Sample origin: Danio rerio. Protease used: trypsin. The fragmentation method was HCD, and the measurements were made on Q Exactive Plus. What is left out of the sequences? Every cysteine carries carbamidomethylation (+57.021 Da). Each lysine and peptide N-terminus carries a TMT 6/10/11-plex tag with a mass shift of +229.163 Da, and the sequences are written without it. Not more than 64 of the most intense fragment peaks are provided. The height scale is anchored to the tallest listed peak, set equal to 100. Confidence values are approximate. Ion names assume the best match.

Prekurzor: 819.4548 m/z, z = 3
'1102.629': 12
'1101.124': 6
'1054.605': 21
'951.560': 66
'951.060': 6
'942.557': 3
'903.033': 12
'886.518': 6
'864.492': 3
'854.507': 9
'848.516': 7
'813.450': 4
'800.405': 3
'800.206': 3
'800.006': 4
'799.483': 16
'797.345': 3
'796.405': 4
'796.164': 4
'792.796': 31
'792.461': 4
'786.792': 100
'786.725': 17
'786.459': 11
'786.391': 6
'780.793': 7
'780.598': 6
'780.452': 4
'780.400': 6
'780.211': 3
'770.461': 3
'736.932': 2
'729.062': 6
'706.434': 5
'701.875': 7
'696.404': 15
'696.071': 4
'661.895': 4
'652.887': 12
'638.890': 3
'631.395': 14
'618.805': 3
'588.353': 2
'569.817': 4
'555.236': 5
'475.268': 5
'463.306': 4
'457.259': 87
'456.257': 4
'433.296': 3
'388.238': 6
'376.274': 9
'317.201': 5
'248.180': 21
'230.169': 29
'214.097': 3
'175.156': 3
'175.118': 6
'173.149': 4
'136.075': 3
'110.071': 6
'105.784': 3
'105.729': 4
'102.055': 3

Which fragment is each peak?
  230.17 cleaved tag
  317.20 b1
  376.27 y1
  388.24 b2
  457.26 b3-H3PO4
  463.31 y2
  555.24 b3
  631.40 y4
  652.89 b9-H3PO4^2+
  701.88 b9^2+
  706.43 y10^2+
  736.93 b11-H3PO4^2+
  770.46 y11^2+
  780.45 b12-H3PO4^2+
  786.79 p-H3PO4^3+
  799.48 y6
  813.45 p-H2O^3+
  848.52 PPPAQK internal
  854.51 y13^2+
  864.49 b14-H3PO4^2+
  886.52 y7
  903.03 y14^2+
  942.56 y15-H2O^2+
  951.56 y15^2+
  1054.61 y9

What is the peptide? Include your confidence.
SAS[Phospho]PPPAQKPASPAPASK (confidence 99%)

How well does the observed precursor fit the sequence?
theoretical_mz=819.4554; error=-0.8 ppm.